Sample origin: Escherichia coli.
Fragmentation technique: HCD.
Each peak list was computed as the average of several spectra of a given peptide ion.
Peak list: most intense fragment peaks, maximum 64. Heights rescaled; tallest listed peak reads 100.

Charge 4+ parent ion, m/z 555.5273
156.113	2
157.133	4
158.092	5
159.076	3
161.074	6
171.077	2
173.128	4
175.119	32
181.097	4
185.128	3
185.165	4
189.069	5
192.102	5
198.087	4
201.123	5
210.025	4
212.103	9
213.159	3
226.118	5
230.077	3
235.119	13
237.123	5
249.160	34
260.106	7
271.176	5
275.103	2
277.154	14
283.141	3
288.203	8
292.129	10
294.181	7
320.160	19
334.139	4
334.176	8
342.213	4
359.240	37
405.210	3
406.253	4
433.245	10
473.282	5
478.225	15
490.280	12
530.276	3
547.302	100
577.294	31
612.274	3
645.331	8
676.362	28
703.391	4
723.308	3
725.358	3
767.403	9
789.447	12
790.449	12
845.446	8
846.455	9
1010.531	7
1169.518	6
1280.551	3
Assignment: IYQSTTNAHINTGDGVGMAIR
Confidence: probable, 90%
Molecular formula: C93H151N29O32S
Monoisotopic mass: 2218.0801 Da
Intensity explained: 51%
Bond coverage: 8 of 20
Order not shown by the fragments: I1-Y2, S4-D14, G15-V16
Ion assignments: y5 = 547.302; y3 = 359.240; a2 = 249.160; y1 = 175.119; b2 = 277.154; y4 = 490.280; int(YQ) = 292.129; y2 = 288.203; int(GMA) = 260.106; int(GM-CO) = 161.074; y1-NH3 = 158.092; int(GM) = 189.069; y2-NH3 = 271.176; int(AI-CO) = 157.133; y3-NH3 = 342.213; y7 = 703.391; b3 = 405.210; y5-NH3 = 530.276; int(AI) = 185.128; int(GDG) = 230.077; int(TG) = 159.076